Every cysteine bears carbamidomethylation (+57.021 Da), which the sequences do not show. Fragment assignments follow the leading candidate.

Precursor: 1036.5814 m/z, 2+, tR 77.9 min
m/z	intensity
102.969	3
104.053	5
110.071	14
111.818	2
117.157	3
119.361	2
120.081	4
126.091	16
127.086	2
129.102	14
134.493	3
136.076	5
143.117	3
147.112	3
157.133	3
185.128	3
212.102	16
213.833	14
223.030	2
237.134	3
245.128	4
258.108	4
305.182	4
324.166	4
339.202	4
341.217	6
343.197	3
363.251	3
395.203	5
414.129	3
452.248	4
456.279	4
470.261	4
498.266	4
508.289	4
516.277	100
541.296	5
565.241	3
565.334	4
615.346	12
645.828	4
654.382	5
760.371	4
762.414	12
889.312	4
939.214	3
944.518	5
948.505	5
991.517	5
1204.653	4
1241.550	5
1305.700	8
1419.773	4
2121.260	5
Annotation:
| m/z | ion |
|---|---|
| 147.112 | y1 +K |
| 305.182 | y3 +TG |
| 516.277 | y5 +PN |
| 615.346 | y6 +V |
| 762.414 | y7 +F |
| 1204.653 | y11 |
| 1305.700 | y12 +T |
| 944.518 | y17(2+) |
| 185.128 | b2 +LA |
| 654.382 | b6 |
| 129.102 | y1-H2O |
| 498.266 | y5-H2O |
| 157.133 | a2 |
| 212.102 | int. PN |
| 258.108 | int. AEG |
| 341.217 | int. GLK[+42.0106] |
| 470.261 | int. EGLK[+42.0106] |
| 120.081 | Imm-F |
| 126.091 | Imm-K(ac)-NH3 |
| 143.117 | Imm-K(ac) |
Putative peptide: LAEGLK[+42.0106]LTLDTIFVPNTGK
ID confidence: confident, 98%
Other candidates: n/a
PTMs: acetylation on K6
Formula: C95H158N22O29
Share of listed intensity explained: 61%
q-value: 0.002
Source protein: Non-selective voltage-gated ion channel VDAC3 (Vdac3, Q60931)
Protein positions: 91-109
Organism: Mus musculus
Measured neutral mass: 2071.148 Da

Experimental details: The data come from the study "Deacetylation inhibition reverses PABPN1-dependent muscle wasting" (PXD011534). Sample organism: Mus musculus. Sample conditions: genotype: PABPN1 knockdown (shRNA); extract: acetyl-lysine peptide enrichment. For digestion, trypsin was used. The measurements were made on Q Exactive.